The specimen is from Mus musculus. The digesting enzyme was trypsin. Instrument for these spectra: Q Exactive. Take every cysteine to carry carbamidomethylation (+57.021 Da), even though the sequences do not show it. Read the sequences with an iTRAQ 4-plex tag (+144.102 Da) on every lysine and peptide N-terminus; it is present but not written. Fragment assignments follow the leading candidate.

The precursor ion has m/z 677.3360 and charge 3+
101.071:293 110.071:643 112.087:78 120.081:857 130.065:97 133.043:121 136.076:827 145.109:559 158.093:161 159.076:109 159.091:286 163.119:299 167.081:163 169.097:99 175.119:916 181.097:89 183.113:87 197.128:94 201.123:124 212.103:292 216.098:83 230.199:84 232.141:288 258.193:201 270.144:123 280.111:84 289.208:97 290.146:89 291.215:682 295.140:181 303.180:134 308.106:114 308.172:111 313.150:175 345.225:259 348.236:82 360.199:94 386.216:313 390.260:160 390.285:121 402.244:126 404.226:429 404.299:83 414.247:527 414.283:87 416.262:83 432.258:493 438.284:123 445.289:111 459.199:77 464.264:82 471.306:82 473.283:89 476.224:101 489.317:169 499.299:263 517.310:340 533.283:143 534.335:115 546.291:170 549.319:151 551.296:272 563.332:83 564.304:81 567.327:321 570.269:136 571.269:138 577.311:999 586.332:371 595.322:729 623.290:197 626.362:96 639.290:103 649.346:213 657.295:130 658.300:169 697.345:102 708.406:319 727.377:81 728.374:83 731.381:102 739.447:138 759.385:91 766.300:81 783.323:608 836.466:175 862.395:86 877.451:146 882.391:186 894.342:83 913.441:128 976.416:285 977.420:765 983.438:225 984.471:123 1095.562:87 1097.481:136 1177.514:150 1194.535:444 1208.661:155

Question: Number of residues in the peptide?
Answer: Its length is 15 residues.

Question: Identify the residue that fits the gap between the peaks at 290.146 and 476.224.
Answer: The spacing of 186.078 matches tryptophan (W), whose residue mass is 186.079.

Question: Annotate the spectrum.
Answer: y1 at 175.119, y2 at 290.146, y3 at 476.224, y4 at 623.290, y5 at 783.323, y6 at 882.391, y7 at 983.438, y8 at 1097.481, y9 at 1194.535, b1 at 232.141, b2 at 345.225, b3 at 432.258, b4 at 595.322, b5 at 708.406, b6 at 836.466, y1-NH3 at 158.093, y3-NH3 at 459.199, y5-NH3 at 766.300, y9-NH3 at 1177.514, b3-H2O at 414.247, b4-H2O at 577.311, a4 at 567.327, internal IS-H2O at 183.113, internal IS at 201.123, internal PN at 212.103, internal NT at 216.098, internal CF-CO at 280.111, internal PNT-H2O at 295.140, internal CF at 308.106, internal PNT at 313.150, imm. Q at 101.071, imm. R-NH3 at 112.087, imm. F at 120.081, imm. C(cam) at 133.043, imm. Y at 136.076, imm. W at 159.091, whole tag at 145.109

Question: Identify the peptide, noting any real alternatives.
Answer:
  SISYIQPNTVCFWDR - 0.99

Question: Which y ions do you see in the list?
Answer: y1, y2, y3, y4, y5, y6, y7, y8 and y9.